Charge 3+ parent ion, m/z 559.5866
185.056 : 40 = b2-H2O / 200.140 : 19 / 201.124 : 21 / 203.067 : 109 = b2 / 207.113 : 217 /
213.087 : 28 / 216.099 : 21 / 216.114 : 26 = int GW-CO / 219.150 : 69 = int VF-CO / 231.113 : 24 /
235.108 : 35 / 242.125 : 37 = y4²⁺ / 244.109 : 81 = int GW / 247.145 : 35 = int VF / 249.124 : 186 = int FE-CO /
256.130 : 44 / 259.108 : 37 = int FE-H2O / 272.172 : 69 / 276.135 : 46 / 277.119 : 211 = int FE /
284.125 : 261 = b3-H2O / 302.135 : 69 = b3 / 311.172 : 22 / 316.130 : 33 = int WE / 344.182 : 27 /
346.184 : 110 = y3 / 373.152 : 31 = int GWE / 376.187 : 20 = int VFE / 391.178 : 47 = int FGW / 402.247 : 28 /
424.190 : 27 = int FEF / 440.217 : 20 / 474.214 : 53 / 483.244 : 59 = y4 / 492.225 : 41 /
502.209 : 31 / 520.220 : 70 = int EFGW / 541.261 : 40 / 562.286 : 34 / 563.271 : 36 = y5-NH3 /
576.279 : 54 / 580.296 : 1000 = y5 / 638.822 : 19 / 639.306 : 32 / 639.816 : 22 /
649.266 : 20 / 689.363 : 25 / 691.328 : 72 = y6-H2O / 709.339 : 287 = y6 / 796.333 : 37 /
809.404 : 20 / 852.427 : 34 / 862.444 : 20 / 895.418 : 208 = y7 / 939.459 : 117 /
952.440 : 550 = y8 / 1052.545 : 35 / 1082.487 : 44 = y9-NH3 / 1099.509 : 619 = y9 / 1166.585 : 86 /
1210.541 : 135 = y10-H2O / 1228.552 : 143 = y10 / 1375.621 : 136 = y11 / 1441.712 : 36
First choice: DSVFEFGWEPHGNR - confident
Modifications: none; Formula: C76H101N21O23; Calculated monoisotopic mass: 1675.7379 Da; Backbone bonds with an ion: 10 of 13; From protein: Eukaryotic translation initiation factor 3 subunit B (PRT1, P06103); Species: Saccharomyces cerevisiae; Precursor neutral mass: 1675.738 Da; Order taken from the database: D1-S2, G12-R14

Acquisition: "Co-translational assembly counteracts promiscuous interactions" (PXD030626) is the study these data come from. The sample originates from Saccharomyces cerevisiae. Sample conditions: material: affinity pull-down eluate. Cleaved with trypsin. The instrument in this experiment was Orbitrap Fusion Lumos. Fragment peaks have been charge-reduced to 1+ wherever their charge could be determined.